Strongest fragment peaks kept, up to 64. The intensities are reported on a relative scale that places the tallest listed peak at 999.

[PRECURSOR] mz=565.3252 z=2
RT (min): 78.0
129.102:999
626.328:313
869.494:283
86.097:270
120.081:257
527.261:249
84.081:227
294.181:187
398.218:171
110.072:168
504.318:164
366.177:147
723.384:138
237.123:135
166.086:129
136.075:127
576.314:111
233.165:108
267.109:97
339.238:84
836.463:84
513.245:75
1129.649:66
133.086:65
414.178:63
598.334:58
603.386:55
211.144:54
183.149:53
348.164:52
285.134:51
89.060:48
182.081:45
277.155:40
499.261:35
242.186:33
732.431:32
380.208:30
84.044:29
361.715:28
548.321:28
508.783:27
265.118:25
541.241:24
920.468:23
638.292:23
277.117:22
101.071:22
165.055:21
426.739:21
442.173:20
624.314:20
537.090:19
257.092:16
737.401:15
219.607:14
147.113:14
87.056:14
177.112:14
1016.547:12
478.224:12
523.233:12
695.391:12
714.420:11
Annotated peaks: 84.044 immonium E-H2O; 84.081 immonium K-NH3; 86.097 immonium L/I; 110.072 immonium H; 120.081 immonium F; 166.086 y1+; 183.149 int PL-CO; 211.144 int PL; 233.165 a2+; 242.186 int LK; 267.109 int HE; 277.155 y2-NH3+; 285.134 int FH; 294.181 y2+; 339.238 int PLK; 348.164 int HEV-H2O; 366.177 int HEV; 380.208 b3-H2O+; 398.218 b3+; 414.178 int FHE; 426.739 y7-NH3++; 504.318 y4+; 508.783 y8++; 513.245 int FHEV; 527.261 b4+; 598.334 a5+; 603.386 y5+; 626.328 b5+; 695.391 a6+; 714.420 y6-H2O+; 723.384 b6+; 732.431 y6+; 836.463 b7+; 869.494 y7+; 1016.547 y8+
Interpretation: IFHEVPLKF 0.99
PTMs: none
Chemical formula: C57H84N12O12
Theoretical neutral mass: 1128.6332 Da
Protein match: Little elongation complex subunit 2 (ICE2, Q659A1)
Measured neutral mass: 1128.636 Da
Order taken from the database: none

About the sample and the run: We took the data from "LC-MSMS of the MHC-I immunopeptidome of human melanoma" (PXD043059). Biological source: Homo sapiens. No protease digestion was performed before the peptides were measured. Acquisition instrument: orbitrap.